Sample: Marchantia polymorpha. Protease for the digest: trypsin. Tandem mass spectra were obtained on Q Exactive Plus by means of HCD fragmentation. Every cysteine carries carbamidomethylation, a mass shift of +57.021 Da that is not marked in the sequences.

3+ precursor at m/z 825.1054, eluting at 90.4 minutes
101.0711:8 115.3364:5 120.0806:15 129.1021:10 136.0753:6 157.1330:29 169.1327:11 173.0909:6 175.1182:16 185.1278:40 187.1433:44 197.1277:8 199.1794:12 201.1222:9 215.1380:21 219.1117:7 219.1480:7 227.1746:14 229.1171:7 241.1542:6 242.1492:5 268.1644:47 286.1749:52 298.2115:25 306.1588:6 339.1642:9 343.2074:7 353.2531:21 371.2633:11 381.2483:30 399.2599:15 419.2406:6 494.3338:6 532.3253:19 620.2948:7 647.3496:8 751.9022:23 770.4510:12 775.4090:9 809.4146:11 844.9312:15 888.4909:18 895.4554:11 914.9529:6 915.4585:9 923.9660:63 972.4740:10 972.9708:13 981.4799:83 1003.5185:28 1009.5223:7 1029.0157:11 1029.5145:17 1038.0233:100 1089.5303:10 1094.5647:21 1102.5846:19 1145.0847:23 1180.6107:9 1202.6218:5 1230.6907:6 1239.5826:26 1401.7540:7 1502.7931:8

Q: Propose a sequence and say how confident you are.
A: LATILDGTADTGNKVDLQDLLMR 99%

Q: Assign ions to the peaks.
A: immonium Q 101.0711, a2 157.1330, internal AT 173.0909, y1 175.1182, b2 185.1278, internal TI-CO 187.1433, internal TI-H2O 197.1277, internal IL-CO 199.1794, internal LD-CO 201.1222, internal TI 215.1380, internal IL 227.1746, internal LD 229.1171, internal LQ 242.1492, b3-H2O 268.1644, b3 286.1749, y2 306.1588, a4 371.2633, b4-H2O 381.2483, b4 399.2599, y3 419.2406, b5-H2O 494.3338, y4 532.3253, y5 647.3496, y13^2+ 751.9022, y6 775.4090, y14^2+ 809.4146, y15^2+ 844.9312, y7 888.4909, y16^2+ 895.4554, y17-H2O^2+ 914.9529, y17-NH3^2+ 915.4585, y17^2+ 923.9660, y18-H2O^2+ 972.4740, y18-NH3^2+ 972.9708, y18^2+ 981.4799, y8 1003.5185, y19-H2O^2+ 1029.0157, y19-NH3^2+ 1029.5145, y19^2+ 1038.0233, y20^2+ 1094.5647, y9 1102.5846, y21^2+ 1145.0847, y22^2+ 1180.6107, y10 1230.6907, y12 1401.7540, y13 1502.7931

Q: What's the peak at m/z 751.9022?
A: That's y13^2+ at m/z 751.9022, in other words the last 13 residues (TGNKVDLQDLLMR), charge 2+.

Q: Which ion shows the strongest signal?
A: The peak at m/z 1038.0233 comes from y19^2+, that is, the last 19 residues (LDGTADTGNKVDLQDLLMR), charge 2+.

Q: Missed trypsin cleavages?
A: 1 skipped, after K14.

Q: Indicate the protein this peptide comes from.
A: Cytochrome P450 (AXG93_4273s1290, A0A176VG55), residues 157 to 179.